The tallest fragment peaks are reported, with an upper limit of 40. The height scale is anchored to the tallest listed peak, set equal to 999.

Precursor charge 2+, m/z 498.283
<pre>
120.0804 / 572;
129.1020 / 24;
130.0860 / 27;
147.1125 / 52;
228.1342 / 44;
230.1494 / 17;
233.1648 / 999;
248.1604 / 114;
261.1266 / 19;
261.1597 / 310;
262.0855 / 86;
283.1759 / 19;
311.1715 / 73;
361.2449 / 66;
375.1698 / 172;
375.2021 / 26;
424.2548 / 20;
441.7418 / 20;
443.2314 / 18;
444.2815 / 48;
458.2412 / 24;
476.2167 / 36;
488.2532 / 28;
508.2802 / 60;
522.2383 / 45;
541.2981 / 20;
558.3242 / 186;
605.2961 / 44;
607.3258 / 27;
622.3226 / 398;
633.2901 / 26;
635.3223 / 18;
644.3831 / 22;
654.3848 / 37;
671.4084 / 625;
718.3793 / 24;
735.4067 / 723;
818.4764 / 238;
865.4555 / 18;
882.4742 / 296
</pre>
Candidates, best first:
#1 LFINM(ox)ITK (confidence 0.99)
Mods: oxidation on M5
Explained intensity: 95%
Bond coverage: 7 of 7
Source protein: PKD domain containing protein (Fjoh_0604, A5FMD4)
Location: 732-739
Precursor neutral mass: 994.551 Da
Order taken from the database: none
Interpreted peaks: 233.16: a2, 735.41: y6, 671.41: y6-64, 120.08: imm(F), 622.32: y5, 261.16: b2, 882.47: y7, 818.48: y7-64, 558.32: y5-64, 375.17: INM(ox) internal, 248.16: y2, 262.09: NM(ox) internal, 361.24: y3, 508.28: y4, 147.11: y1, 444.28: y4-64, 522.24: FINM(ox) internal, 605.30: y5-17, 228.13: IN internal, 476.22: NM(ox)IT internal, 488.25: INM(ox)I internal, 130.09: y1-17, 607.33: a5, 375.20: FIN internal, 718.38: y6-17, 129.10: y1-18, 441.74: y7(2+), 261.13: M(ox)I internal, 635.32: b5, 865.46: y7-17, 230.15: y2-18

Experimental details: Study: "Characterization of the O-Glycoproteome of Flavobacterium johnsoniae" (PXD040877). Organism of origin: Flavobacterium johnsoniae UW101. Sample conditions: strain: UW101; extract: SDS-PAGE gel bands, trypsin digest. The protease here was trypsin. Spectrometer: Orbitrap Fusion Lumos.